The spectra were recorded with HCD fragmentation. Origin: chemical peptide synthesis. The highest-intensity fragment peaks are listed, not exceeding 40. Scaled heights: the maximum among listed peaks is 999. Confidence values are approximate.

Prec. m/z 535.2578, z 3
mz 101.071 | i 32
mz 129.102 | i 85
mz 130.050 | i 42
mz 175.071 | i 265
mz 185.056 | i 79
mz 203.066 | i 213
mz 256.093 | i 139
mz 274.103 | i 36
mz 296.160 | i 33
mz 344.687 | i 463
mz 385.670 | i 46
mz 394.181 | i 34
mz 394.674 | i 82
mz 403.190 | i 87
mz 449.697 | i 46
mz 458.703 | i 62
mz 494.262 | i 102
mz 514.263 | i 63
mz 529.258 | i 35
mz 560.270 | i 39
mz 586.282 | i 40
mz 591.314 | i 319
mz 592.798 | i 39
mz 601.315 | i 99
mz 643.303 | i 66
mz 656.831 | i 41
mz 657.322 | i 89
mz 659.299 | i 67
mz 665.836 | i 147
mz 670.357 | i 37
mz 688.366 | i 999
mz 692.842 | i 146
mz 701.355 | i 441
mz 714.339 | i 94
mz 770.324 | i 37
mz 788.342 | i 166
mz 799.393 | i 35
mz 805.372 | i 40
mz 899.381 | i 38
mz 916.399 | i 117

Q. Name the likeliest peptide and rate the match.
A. DSAEKQEQPPPSYK
Match confidence: 0.99
Close rivals: -

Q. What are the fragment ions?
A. 101.071 -> immonium Q, 129.102 -> y1-H2O, 175.071 -> a2, 185.056 -> b2-H2O, 203.066 -> b2, 256.093 -> b3-H2O, 274.103 -> b3, 296.160 -> y5++, 344.687 -> y6++, 385.670 -> b7-H2O++, 394.674 -> b7++, 449.697 -> b8-H2O++, 458.703 -> b8++, 494.262 -> y4, 514.263 -> int KQEQ, 529.258 -> precursor-H2O+++, 591.314 -> y5, 592.798 -> y10-NH3++, 601.315 -> y10++, 656.831 -> y11-H2O++, 657.322 -> y11-NH3++, 659.299 -> b6, 665.836 -> y11++, 670.357 -> y6-H2O, 688.366 -> y6, 692.842 -> y12-NH3++, 701.355 -> y12++, 770.324 -> b7-H2O, 788.342 -> b7, 799.393 -> y7-NH3, 899.381 -> b8-NH3, 916.399 -> b8

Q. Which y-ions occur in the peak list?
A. y4, y5, y6, y10, y11 and y12.

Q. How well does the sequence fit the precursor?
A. Using the theoretical m/z of 535.2581, one obtains an error of -0.6 ppm.

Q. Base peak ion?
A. Peak m/z 688.366 -> y6: the last 6 residues (PPPSYK), charge 1+.